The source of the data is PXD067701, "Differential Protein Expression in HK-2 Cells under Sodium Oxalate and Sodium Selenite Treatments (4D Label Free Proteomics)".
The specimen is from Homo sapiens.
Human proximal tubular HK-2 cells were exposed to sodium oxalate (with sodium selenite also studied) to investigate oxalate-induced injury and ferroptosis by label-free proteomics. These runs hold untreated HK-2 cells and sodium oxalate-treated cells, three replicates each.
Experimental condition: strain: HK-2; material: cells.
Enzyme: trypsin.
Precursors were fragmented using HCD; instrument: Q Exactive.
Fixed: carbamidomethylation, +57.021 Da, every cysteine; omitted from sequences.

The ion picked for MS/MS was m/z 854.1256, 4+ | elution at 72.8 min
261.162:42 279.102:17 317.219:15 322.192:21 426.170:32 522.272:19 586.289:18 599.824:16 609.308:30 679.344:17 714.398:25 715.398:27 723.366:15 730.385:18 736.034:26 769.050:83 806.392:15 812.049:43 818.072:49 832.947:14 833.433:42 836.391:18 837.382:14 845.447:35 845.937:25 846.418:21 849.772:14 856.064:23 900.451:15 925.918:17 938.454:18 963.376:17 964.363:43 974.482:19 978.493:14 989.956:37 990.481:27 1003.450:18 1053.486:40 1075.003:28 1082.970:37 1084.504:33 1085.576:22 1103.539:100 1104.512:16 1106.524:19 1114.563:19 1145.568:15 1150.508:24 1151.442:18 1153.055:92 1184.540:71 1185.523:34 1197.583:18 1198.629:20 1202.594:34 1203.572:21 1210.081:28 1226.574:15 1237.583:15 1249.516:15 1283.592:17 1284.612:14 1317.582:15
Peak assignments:
317.219: y(3) +LGK
845.447: y(8)
974.482: y(9) +E
1202.594: y(11) +PM
1317.582: y(12) +D
723.366: y(13)++ +K
1082.970: y(19)++
964.363: b(8)
1249.516: b(10) +WV
1184.540: y(11)-H2O
1185.523: y(11)-NH3
Best match: VTGQCCEEWVCDEDSIKDPMEDQDGLLGK
Certainty: 90%
Next best: none found
Chemical formula: C139H217N37O55S4 | Error: +15.5 ppm | Bond coverage: 8 of 28 | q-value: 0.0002